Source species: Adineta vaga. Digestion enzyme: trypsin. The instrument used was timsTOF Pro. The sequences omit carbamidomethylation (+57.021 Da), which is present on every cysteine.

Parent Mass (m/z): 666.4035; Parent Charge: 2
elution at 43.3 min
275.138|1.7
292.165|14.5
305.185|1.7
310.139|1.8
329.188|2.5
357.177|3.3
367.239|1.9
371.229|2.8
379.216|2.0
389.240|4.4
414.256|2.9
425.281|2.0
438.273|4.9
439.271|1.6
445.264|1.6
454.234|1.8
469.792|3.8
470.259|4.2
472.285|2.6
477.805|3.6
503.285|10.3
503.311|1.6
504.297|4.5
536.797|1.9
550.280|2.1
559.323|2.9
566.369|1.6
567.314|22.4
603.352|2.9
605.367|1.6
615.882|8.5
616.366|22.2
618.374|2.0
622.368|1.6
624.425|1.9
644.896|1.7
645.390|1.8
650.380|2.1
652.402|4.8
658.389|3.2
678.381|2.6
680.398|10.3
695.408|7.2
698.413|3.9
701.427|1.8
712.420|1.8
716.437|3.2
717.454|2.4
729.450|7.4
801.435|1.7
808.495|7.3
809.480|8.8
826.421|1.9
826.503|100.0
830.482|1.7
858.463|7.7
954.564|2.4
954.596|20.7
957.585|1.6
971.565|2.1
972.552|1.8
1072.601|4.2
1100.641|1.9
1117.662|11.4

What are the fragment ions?
y3 +ELK: 389.240
y4 +N: 503.285
y5 +L: 616.366
y6 +I: 729.450
y7 +P: 826.503
y8 +K: 954.596
y8++: 477.805
y9 +Y: 1117.662
y10++ +I: 615.882
b5: 603.352
b6 +I: 716.437
b8++ +LN: 472.285
b9 +E: 1072.601
b9++: 536.797
y3-H2O: 371.229
y6-NH3: 712.420
y7-H2O: 808.495
y7-NH3: 809.480
y9-NH3: 1100.641
b6-H2O: 698.413
YK internal: 292.165
LNE internal: 357.177
PILN internal: 438.273
ILNE internal: 470.259
PILNE internal: 567.314
PILNEL internal: 680.398

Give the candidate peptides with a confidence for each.
TIYKPILNELK (confident, 99%)

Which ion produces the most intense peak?
The peak at m/z 826.503 is assigned to y7, which represents the last 7 residues (PILNELK), charge 1+.